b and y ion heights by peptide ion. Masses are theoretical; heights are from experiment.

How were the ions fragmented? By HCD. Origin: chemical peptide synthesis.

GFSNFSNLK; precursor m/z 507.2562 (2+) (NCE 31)
[147.113, 10] <y1>
[205.097, 29] <b2>
[260.197, 8] <y2>
[292.129, 6] <b3>
[304.674, 1] <y5++>
[361.695, 1] <y6++>
[374.240, 10] <y3>
[405.211, 1] <y7++>
[406.172, 1] <b4>
[461.272, 34] <y4>
[478.745, 1] <y8++>
[553.241, 2] <b5>
[608.340, 37] <y5>
[722.383, 26] <y6>
[809.415, 100] <y7>
[867.400, 1] <b8>

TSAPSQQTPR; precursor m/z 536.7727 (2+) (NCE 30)
[175.119, 1] <y1>
[189.087, 6] <b2>
[260.124, 5] <b3>
[272.172, 6] <y2>
[357.177, 1] <b4>
[358.688, 1] <y6++>
[373.219, 4] <y3>
[407.214, 100] <y7++>
[442.733, 40] <y8++>
[444.209, 1] <b5>
[486.249, 1] <y9++>
[501.278, 5] <y4>
[629.337, 4] <y5>
[716.369, 9] <y6>
[801.374, 1] <b8>
[813.421, 55] <y7>
[884.458, 11] <y8>
[971.490, 1] <y9>

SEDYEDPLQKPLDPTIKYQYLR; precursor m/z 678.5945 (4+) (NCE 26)
[175.119, 2] <y1>
[217.082, 50] <b2>
[288.203, 1] <y2>
[332.109, 27] <b3>
[371.698, 1] <y5++>
[394.561, 1] <y9+++>
[435.745, 3] <y6++>
[451.266, 1] <y3>
[492.287, 2] <y7++>
[495.172, 3] <b4>
[502.949, 1] <y12+++>
[542.811, 1] <y8++>
[545.647, 1] <y13+++>
[579.325, 3] <y4>
[591.338, 100] <y9++>
[624.215, 2] <b5>
[626.028, 1] <y15+++>
[648.851, 3] <y10++>
[658.379, 40] <y16+++>
[696.721, 17] <y17+++>
[705.393, 1] <y11++>
[739.242, 3] <b6>
[739.735, 21] <y18+++>
[742.388, 10] <y5>
[753.919, 18] <y12++>
[765.852, 1] <b13++>
[794.090, 24] <y19+++>
[817.967, 7] <y13++>
[832.432, 81] <y20+++>
[870.483, 8] <y6>
[875.446, 2] <y21+++>
[881.996, 3] <y14++>
[938.538, 1] <y15++>
[949.379, 1] <b8>
[983.567, 2] <y7>
[987.065, 8] <y16++>
[1044.578, 3] <y17++>
[1077.437, 1] <b9>
[1084.615, 1] <y8>
[1109.099, 1] <y18++>
[1181.668, 2] <y9>
[1506.832, 1] <y12>

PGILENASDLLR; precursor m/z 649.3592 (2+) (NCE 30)
[155.081, 89] <b2>
[175.119, 29] <y1>
[268.166, 100] <b3>
[288.203, 5] <y2>
[381.250, 20] <b4>
[401.287, 24] <y3>
[510.292, 19] <b5>
[515.780, 4] <y9++>
[516.314, 4] <y4>
[572.322, 3] <y10++>
[603.346, 31] <y5>
[624.335, 8] <b6>
[674.383, 31] <y6>
[695.372, 7] <b7>
[782.404, 5] <b8>
[788.426, 55] <y7>
[897.431, 6] <b9>
[917.469, 82] <y8>
[1030.553, 70] <y9>
[1143.637, 8] <y10>
[1200.658, 20] <y11>

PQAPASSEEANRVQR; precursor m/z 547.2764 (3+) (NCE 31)
[175.119, 4] <y1>
[226.119, 37] <b2>
[297.156, 24] <b3>
[372.217, 2] <y6++>
[436.738, 4] <y7++>
[588.292, 8] <y10++>
[623.810, 6] <y11++>
[672.337, 91] <y12++>
[707.855, 100] <y13++>
[771.885, 27] <y14++>

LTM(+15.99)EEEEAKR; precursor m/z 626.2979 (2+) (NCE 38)
[175.119, 46] <y1>
[215.139, 7] <b2>
[303.214, 5] <y2>
[374.251, 22] <y3>
[503.294, 22] <y4>
[519.232, 21] <y8++>
[569.756, 25] <y9++>
[632.336, 49] <y5>
[761.379, 57] <y6>
[890.421, 100] <y7>
[1037.457, 18] <y8>

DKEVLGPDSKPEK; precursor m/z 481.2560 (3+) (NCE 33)
[147.113, 29] <y1>
[187.108, 1] <y3++>
[244.129, 26] <b2>
[251.155, 1] <y4++>
[276.155, 9] <y2>
[293.166, 1] <b5++>
[294.671, 38] <y5++>
[321.676, 1] <b6++>
[352.185, 3] <y6++>
[373.172, 18] <b3>
[373.208, 89] <y3>
[400.711, 100] <y7++>
[429.222, 91] <y8++>
[471.232, 1] <b9++>
[472.240, 64] <b4>
[485.764, 36] <y9++>
[501.303, 11] <y4>
[535.298, 9] <y10++>
[585.324, 16] <b5>
[588.335, 42] <y5>
[599.819, 13] <y11++>
[642.346, 22] <b6>
[648.328, 1] <b12++>
[663.867, 1] <y12++>
[703.362, 53] <y6>
[739.398, 2] <b7>
[800.415, 33] <y7>
[854.425, 6] <b8>
[857.436, 57] <y8>
[941.457, 1] <b9>
[970.520, 13] <y9>
[1069.552, 1] <b10>

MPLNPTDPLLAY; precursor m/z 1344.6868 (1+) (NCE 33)
[182.081, 2] <y1>
[229.101, 7] <b2>
[253.118, 2] <y2>
[342.185, 21] <b3>
[366.202, 5] <y3>
[456.228, 78] <b4>
[479.286, 1] <y4>
[553.280, 6] <b5>
[576.339, 34] <y5>
[654.328, 12] <b6>
[691.366, 2] <y6>
[769.355, 100] <b7>
[866.408, 2] <b8>
[889.467, 24] <y8>
[979.492, 17] <b9>
[1003.509, 4] <y9>
[1092.576, 10] <b10>
[1163.613, 6] <b11>
[1213.646, 1] <y11>

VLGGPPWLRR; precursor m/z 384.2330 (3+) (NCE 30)
[175.119, 12] <y1>
[213.160, 5] <b2>
[270.181, 2] <b3>
[327.203, 1] <b4>
[364.222, 3] <y5++>
[412.748, 10] <y6++>
[441.259, 8] <y7++>
[444.304, 1] <y3>
[469.770, 100] <y8++>
[526.312, 37] <y9++>
[630.383, 1] <y4>
[727.436, 4] <y5>
[938.532, 1] <y8>